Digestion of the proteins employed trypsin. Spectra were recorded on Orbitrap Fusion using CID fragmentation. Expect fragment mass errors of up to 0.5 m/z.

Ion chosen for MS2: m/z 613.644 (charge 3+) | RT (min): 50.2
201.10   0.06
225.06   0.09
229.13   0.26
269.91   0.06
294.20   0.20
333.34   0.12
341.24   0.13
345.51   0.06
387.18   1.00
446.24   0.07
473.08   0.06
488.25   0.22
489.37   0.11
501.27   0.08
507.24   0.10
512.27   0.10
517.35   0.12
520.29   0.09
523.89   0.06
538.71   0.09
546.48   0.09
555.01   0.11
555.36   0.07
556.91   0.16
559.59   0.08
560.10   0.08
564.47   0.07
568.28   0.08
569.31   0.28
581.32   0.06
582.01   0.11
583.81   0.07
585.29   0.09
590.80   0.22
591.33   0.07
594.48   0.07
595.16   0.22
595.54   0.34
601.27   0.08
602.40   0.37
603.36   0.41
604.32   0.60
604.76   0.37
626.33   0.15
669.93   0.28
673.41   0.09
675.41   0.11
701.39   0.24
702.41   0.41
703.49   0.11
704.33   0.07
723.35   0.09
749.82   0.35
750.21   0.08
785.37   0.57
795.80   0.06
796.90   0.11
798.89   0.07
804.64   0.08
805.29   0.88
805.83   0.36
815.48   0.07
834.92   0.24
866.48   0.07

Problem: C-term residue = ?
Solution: Arginine (R)

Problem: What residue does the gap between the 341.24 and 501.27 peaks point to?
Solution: Spacing 160.03 -> cysteine (C) with carbamidomethylation, residue mass 160.03.

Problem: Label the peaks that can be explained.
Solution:
333.34	y3 +SAR
446.24	y4 +L
517.35	y5 +A
673.41	y7 +GV
590.80	y12 2+
626.33	y13 2+ +A
669.93	y14 2+ +S
749.82	y15 2+ +C(cam)
785.37	y16 2+ +A
834.92	y17 2+ +V
341.24	b4
501.27	b5 +C(cam)
583.81	b12 2+
229.13	y2-NH3
603.36	b13-H2O 2+

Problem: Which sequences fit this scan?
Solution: {"GIVAC(cam)SAGNHAQGVALSAR": "99%"}